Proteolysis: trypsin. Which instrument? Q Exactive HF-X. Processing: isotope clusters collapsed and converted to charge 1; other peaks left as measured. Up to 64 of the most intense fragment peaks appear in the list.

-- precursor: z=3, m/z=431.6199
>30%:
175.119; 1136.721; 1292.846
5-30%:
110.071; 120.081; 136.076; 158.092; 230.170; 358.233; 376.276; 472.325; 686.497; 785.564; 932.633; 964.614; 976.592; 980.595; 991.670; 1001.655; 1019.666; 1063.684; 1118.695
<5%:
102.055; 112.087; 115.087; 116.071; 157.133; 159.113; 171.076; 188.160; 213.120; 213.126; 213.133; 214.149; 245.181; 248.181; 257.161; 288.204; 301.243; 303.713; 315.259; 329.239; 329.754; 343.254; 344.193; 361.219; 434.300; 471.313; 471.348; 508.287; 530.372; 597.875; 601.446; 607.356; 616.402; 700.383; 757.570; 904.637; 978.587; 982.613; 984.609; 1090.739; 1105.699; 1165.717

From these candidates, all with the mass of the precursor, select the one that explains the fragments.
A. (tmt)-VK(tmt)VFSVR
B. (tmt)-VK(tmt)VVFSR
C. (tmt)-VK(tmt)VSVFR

A, i.e. (tmt)-VK(tmt)VFSVR. A count of matched b and y ions gives 10 for A, 7 for B and 7 for C.

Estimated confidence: 99%
Interpreted peaks: immonium R-NH3 = 112.09 | immonium F = 120.08 | y1-NH3 = 158.09 | y1 = 175.12 | cleaved tag = 230.17 | y2-NH3 = 257.16 | a1 = 301.24 | b1 = 329.24 | y3-NH3 = 344.19 | y3 = 361.22 | y4 = 508.29 | y5 = 607.36 | b2 = 686.50 | a3 = 757.57 | b3 = 785.56 | a4 = 904.64 | b4 = 932.63 | y6 = 964.61 | a5 = 991.67 | b5-H2O = 1001.66 | b5 = 1019.67 | precursor = 1292.85